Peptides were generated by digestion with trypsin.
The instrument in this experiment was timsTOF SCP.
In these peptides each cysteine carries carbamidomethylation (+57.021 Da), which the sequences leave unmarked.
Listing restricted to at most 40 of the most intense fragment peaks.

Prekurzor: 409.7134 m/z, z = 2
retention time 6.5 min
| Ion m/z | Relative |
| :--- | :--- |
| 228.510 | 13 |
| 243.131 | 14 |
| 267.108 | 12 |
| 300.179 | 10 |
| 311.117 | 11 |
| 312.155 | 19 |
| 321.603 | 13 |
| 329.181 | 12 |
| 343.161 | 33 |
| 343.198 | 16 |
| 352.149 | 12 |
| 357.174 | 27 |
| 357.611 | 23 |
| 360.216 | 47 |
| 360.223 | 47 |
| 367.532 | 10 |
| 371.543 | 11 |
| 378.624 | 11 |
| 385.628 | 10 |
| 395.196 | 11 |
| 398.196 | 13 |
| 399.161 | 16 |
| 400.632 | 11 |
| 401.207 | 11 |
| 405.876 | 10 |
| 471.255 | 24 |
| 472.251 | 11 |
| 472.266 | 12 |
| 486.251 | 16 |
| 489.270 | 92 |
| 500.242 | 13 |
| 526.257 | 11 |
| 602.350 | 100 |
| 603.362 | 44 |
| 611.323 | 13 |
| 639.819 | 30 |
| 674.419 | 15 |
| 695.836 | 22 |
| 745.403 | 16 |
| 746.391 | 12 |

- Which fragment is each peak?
  360.223 (y3+ +NVK); 489.270 (y4+ +E); 602.350 (y5+ +I); 343.198 (y3-NH3+); 471.255 (y4-H2O+); 312.155 (b3-H2O+); 401.207 (prec-NH3++); 343.161 (internal ENV); 357.174 (internal IEN)

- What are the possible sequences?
  DTIENVK, probability 95%